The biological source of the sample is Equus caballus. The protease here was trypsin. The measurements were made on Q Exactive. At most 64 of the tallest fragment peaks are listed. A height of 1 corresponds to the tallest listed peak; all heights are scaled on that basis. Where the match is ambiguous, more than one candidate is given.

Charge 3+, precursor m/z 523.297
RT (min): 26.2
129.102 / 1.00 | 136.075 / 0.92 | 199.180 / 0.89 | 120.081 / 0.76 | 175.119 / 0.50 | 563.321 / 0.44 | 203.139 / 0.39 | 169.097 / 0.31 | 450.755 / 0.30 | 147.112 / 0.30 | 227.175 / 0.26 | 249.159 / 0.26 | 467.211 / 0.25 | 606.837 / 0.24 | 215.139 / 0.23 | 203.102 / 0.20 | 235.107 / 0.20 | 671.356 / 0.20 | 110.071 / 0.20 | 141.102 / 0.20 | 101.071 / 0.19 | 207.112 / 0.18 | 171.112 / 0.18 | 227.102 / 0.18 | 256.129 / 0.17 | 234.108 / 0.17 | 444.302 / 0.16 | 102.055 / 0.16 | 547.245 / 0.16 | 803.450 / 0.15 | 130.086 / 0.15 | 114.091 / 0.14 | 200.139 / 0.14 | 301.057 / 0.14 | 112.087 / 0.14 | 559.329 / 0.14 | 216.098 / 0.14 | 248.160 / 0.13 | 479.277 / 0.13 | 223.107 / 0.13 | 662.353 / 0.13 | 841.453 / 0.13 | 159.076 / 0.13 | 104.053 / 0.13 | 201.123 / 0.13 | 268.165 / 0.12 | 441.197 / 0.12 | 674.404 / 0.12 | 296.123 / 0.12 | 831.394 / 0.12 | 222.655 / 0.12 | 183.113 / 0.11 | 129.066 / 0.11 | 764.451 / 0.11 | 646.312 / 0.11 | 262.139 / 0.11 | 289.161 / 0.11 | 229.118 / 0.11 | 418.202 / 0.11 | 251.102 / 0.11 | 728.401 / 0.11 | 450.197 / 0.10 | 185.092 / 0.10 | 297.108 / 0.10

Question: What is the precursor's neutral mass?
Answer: First m/z − 1.00728, then × 3: 1566.869 Da.

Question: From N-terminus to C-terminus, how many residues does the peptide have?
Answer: 14 residues.

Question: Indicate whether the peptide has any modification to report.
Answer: No reportable modification.

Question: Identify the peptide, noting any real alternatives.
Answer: LLESPAVALDDIRR
Confidence: confident, 99%

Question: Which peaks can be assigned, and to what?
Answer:
175.119  y1+
444.302  y3+
222.655  y3++
559.329  y4+
479.277  y8++
563.321  y10++
606.837  y11++
671.356  y12++
227.175  b2+
841.453  y7-NH3+
662.353  y12-H2O++
199.180  a2+
256.129  internal-SPA
268.165  internal-PAV
102.055  E immonium
112.087  R-NH3 immonium

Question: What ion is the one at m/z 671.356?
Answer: m/z 671.356 = y12++; the last 12 residues (ESPAVALDDIRR), charge 2+.

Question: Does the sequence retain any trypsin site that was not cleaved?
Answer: 1; cleavage was missed after R13.

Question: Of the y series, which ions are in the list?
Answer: y1, y3, y4, y8, y10, y11 and y12.

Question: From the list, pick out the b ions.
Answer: b2.